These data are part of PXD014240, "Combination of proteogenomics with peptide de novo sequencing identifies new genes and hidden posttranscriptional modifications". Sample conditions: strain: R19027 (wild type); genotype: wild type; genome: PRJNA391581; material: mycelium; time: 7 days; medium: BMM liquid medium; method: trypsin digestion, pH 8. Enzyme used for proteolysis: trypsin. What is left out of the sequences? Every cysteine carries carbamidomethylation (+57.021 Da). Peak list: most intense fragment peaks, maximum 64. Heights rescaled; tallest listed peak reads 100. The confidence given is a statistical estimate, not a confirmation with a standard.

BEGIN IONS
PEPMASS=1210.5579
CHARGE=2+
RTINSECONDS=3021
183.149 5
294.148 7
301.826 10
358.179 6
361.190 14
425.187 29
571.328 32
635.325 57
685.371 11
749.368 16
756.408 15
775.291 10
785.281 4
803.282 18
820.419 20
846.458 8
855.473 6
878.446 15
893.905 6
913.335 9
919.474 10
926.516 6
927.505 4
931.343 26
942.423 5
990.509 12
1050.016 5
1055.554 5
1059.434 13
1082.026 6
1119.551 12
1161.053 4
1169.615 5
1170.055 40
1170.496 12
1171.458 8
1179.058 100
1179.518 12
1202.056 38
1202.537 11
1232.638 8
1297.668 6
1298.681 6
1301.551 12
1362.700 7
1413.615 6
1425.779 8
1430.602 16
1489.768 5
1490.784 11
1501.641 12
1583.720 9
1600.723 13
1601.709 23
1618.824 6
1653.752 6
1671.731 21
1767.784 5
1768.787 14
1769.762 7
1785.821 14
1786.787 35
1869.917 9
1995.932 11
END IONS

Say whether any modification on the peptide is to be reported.
Yes, the peptide bears oxidation on M19.

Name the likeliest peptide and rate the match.
EEYEDHQKELEAVANPIMM[Oxidation]K [0.95]

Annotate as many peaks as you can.
635.325: y5, 1202.056: prec-NH3++, 571.328: y5-CH4SO, 425.187: y3, 931.343: b7, 1671.731: b14, 803.282: b6, 749.368: y6, 1430.602: b11, 756.408: y7-CH4SO, 361.190: y3-CH4SO, 1768.787: b15-NH3, 1600.723: b13, 1059.434: b8, 1119.551: y10, 1301.551: b10, 1501.641: b12, 990.509: y9, 1995.932: b17, 685.371: y6-CH4SO, 919.474: y8, 775.291: a6, 1869.917: y16, 913.335: b7-H2O, 1232.638: y11, 1425.779: y13-CH4SO, 1171.458: b9-NH3, 294.148: y2, 855.473: y8-CH4SO, 926.516: y9-CH4SO, 1653.752: b14-H2O, 1055.554: y10-CH4SO, 1767.784: b15-H2O, 1489.768: y13, 785.281: b6-H2O

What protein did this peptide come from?
Heat shock protein 70 (SMACR_08900, A0A8S8ZGZ7), residues 589 to 608.

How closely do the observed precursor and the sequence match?
The expected m/z is 1210.5591, making the error -1.0 ppm.